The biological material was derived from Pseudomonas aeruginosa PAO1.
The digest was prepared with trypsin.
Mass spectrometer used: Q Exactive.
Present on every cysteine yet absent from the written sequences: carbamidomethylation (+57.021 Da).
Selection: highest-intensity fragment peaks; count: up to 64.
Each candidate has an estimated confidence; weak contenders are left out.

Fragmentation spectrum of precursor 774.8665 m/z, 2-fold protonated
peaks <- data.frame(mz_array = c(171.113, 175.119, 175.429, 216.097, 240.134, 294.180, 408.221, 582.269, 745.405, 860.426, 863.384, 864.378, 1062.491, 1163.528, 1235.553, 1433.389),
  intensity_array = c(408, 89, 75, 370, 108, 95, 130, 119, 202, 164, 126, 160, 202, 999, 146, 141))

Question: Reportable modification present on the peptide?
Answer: No reportable modification.

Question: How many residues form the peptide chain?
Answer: The peptide has 14 residues.

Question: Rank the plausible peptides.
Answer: GLSQTSDDSHLNFK - 0.99

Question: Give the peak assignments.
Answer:
171.113	b2
216.097	int. SQ
240.134	b3-H2O
294.180	y2
408.221	y3
582.269	y10++
745.405	y6
860.426	y7
1062.491	y9
1163.528	y10

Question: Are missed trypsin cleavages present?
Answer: Missed sites: 0.

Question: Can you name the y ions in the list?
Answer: y2, y3, y6, y7, y9 and y10.

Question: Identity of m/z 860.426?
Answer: m/z 860.426 is due to y7, that is, the last 7 residues (DSHLNFK), charge 1+.

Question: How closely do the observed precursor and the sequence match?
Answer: m/z (calc) = 774.8681; error = -2.0 ppm.